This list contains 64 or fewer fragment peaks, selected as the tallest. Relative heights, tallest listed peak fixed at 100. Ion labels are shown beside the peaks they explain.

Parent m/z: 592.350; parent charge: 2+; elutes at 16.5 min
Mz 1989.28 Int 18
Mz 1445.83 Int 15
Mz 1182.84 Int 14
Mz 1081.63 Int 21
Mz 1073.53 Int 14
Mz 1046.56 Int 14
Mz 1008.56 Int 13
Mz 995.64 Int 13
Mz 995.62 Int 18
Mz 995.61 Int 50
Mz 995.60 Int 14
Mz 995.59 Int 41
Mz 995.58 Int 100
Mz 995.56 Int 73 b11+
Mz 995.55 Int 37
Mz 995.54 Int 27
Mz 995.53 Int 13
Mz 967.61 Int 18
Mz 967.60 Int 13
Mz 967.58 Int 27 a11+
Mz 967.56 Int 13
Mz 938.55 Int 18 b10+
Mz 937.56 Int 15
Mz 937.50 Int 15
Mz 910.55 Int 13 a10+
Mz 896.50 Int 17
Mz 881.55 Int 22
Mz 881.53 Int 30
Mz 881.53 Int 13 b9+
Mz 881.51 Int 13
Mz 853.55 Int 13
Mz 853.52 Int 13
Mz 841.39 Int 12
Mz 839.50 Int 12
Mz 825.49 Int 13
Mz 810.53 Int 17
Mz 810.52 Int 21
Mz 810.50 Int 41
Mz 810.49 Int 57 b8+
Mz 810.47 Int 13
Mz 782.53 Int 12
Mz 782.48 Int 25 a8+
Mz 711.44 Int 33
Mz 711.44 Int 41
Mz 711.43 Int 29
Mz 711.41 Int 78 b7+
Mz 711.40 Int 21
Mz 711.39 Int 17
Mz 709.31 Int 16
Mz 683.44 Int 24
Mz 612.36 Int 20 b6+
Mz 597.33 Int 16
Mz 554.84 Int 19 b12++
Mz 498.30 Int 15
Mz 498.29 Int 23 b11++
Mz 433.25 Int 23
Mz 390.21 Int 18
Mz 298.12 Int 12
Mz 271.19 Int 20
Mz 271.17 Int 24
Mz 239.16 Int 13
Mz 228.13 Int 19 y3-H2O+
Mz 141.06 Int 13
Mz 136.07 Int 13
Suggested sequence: VARDVAVVAGGLG (99%)
Elemental formula: C51H90N16O16
Calculated mass: 1182.6721 Da
Matched intensity: 26%
Bonds covered: 7 of 12
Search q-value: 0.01
Protein match: V-type proton ATPase subunit S1 (ATP6AP1, Q15904)
Measured neutral mass: 1182.685 Da
Stretches of unproven order: V1-A6

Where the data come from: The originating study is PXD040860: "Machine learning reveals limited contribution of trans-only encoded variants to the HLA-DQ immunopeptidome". The sample was taken from Homo sapiens. Sample details: run type: fraction series; strain: IHW09075; material: HLA-homozygous B lymphoblastoid cells; medium: RPMI with 15% fetal bovine serum and sodium pyruvate; extract: HLA-DQ-bound peptides (SPVL3 antibody affinity eluate); fraction: RP-HPLC fraction 19. A protease was not used on the sample before the peptides were measured. Measurements were performed with TripleTOF 5600 as the instrument.